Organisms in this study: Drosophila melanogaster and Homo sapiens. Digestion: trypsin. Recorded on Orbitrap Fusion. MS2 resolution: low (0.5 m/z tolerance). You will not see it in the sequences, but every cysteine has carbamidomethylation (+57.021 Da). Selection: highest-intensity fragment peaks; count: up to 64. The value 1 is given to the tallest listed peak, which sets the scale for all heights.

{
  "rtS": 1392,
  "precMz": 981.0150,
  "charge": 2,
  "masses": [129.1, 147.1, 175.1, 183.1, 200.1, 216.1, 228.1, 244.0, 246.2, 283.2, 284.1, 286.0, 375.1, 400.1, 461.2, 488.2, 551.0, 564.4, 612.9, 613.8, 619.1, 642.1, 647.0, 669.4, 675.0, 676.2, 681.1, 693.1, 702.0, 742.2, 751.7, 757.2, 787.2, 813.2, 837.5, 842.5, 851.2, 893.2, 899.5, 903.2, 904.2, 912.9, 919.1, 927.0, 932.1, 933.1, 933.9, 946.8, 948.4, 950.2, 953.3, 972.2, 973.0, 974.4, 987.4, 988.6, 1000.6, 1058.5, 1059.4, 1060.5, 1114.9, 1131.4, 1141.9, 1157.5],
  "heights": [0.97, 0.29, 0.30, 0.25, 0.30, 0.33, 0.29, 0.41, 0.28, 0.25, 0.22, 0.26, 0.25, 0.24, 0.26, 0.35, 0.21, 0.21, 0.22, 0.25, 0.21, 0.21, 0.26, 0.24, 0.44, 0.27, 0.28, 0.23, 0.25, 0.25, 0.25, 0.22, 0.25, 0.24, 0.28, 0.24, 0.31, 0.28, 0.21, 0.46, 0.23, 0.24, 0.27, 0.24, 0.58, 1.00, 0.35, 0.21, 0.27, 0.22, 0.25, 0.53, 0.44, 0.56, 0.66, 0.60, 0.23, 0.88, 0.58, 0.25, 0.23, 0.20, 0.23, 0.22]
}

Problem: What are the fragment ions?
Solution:
- 147.1: y1+ +K
- 246.2: y2+ +V
- 375.1: y3+ +E
- 488.2: y4+ +L
- 987.4: y9+
- 1058.5: y10+ +A
- 1157.5: y11+ +V
- 461.2: b4+
- 675.0: b6+ +TI
- 903.2: b8+ +EV
- 974.4: b9+ +A
- 129.1: y1-H2O+
- 228.1: y2-H2O+
- 283.2: b3-H2O+
- 787.2: b7-NH3+
- 972.2: precursor-H2O++
- 904.2: b8+ iso1
- 1059.4: y10+ iso1

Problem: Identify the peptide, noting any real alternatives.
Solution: GKDCTIEVAPTSTILEVK (confidence 99%)

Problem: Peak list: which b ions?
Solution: b4, b6, b8 and b9.

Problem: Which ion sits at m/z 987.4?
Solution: The peak at m/z 987.4 belongs to y9+, i.e. the last 9 residues (PTSTILEVK), charge 1+.

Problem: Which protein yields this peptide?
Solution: RE23139p1 (CG32920, Q9VEC8, Drosophila melanogaster), residues 10 to 27.

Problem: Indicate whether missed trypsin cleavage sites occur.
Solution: 1 missed: after K2.